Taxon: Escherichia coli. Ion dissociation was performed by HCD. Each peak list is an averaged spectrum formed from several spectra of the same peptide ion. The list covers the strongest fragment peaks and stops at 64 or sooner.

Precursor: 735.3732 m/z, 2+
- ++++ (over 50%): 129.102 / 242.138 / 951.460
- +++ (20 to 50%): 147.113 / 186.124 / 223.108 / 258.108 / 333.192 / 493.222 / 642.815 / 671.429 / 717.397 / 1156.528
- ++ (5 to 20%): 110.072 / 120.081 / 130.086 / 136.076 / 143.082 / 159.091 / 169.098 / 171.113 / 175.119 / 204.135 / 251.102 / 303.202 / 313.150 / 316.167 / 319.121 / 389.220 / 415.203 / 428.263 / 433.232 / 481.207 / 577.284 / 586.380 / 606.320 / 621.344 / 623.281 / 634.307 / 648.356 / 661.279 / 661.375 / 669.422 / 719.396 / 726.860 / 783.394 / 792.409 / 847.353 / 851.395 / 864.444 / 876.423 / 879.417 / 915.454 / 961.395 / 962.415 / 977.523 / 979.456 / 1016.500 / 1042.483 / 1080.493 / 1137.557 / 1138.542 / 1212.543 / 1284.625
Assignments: 129.102 [y1-H2O+], 130.086 [y1-NH3+], 136.076 [Imm-Y], 147.113 [y1+], 159.091 [Imm-W], 169.098 [b2-NH3+], 186.124 [b2+], 316.167 [y2-NH3+], 333.192 [y2+], 428.263 [b4+], 493.222 [y3+], 634.307 [y9-NH3++], 642.815 [y9++], 719.396 [y5+], 726.860 [p-NH3++], 864.444 [b7+], 879.417 [y6+], 977.523 [b8+], 1042.483 [y7+], 1137.557 [b9+], 1138.542 [b9+ isotope], 1156.528 [y8+], 1284.625 [y9+]
Best hit: GKKNYC[+57.0215]LIC[+57.0215]WK - 99%
Mods: carbamidomethylation on C6 and carbamidomethylation on C9
Chemical formula: C66H104N18O16S2
Monoisotopic mass: 1468.7319 Da
Cleavages seen: 9 of 10
Protein: Tyrosine--tRNA ligase (tyrS, P0AGJ9)